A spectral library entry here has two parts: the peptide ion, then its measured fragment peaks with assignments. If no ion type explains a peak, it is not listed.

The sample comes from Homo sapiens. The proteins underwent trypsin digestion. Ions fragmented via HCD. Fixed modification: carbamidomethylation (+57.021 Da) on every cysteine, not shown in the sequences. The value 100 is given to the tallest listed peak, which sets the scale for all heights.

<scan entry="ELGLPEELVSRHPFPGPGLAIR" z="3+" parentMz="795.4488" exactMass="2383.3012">
<moz>102.0562 110.0723 120.0818 175.1206 199.1088 215.1403 217.1338 225.1246 227.1030 243.1348 245.1301 282.1461 300.1570 356.1471 385.2466 390.7431 413.2425 512.8033 702.8995 714.7394 715.0727 752.4380 780.4769 789.4429 802.9286 803.4330 808.9802 873.5018 938.0124 948.4944 978.0375 986.5482 1024.6044 1071.6023 1360.7354</moz>
<int>3 3 6 5 2 16 5 17 3 8 3 7 32 3 12 6 6 2 5 3 6 6 27 11 3 5 5 5 6 4 6 100 6 14 3</int>
<ann>"a1+" "immonium H" "immonium F" "y1+" "internal-PE-CO" "a2+" "internal-PF-CO" "b2-H2O+" "internal-PE" "b2+" "internal-PF" "b3-H2O+" "b3+" "internal-PEE" "a4+" "y8++" "b4+" "y10++" "y13++" "y20+++" "y20+++ M+1" "y14++" "y8+" "parent-H2O+++" "b14++" "b14++ M+1" "y15++" "y16++" "y17++" "b18-NH3++" "y18-NH3++" "y18++" "y10+" "y20++" "b12+"</ann>
</scan>
P(correct): 0.99